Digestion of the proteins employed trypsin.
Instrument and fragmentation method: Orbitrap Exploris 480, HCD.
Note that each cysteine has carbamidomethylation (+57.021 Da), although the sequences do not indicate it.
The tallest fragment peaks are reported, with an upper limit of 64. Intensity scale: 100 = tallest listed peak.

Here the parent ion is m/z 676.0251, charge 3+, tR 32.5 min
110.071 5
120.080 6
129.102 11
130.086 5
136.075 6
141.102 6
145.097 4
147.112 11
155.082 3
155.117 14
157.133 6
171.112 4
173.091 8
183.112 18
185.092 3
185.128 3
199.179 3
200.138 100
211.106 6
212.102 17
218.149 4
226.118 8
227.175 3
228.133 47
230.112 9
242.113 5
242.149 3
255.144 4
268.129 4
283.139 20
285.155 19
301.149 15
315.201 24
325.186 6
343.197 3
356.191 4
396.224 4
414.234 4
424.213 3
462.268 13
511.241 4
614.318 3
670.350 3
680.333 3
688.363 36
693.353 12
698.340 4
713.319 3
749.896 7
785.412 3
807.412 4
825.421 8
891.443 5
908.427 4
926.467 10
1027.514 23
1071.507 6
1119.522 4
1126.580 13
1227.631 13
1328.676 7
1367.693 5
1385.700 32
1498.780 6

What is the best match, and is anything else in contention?
#1 NLGATAIGTTVTTHPEFPAK | 0.99

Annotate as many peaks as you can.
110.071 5 imm(H)
120.080 6 imm(F)
129.102 11 y1-18
130.086 5 y1-17
136.075 6 unknown
141.102 6 unknown
145.097 4 int AT-28
147.112 11 y1
155.082 3 int AT-18
155.117 14 unknown
157.133 6 int AI-28
171.112 4 int LG
173.091 8 int AT
183.112 18 unknown
185.092 3 unknown
185.128 3 int AI
199.179 3 unknown
200.138 100 a2
211.106 6 b2-17
212.102 17 int GAT-18
218.149 4 y2
226.118 8 unknown
227.175 3 unknown
228.133 47 b2
230.112 9 int GAT
242.113 5 unknown
242.149 3 int LGA
255.144 4 unknown
268.129 4 b3-17
283.139 20 unknown
285.155 19 b3
301.149 15 int GATA
315.201 24 y3
325.186 6 unknown
343.197 3 int LGAT
356.191 4 b4
396.224 4 unknown
414.234 4 unknown
424.213 3 unknown
462.268 13 y4
511.241 4 unknown
614.318 3 y11^2
670.350 3 parent-17^3
680.333 3 unknown
688.363 36 y6
693.353 12 y13^2
698.340 4 unknown
713.319 3 unknown
749.896 7 y14^2
785.412 3 y15^2
807.412 4 y7-18
825.421 8 y7
891.443 5 unknown
908.427 4 unknown
926.467 10 y8
1027.514 23 y9
1071.507 6 unknown
1119.522 4 unknown
1126.580 13 y10
1227.631 13 y11
1328.676 7 y12
1367.693 5 y13-18
1385.700 32 y13
1498.780 6 y14

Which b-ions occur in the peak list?
b2, b3 and b4.

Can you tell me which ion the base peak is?
The peak at m/z 200.138 is the ion a2, which here means the first 2 residues (NL), charge 1+, minus CO.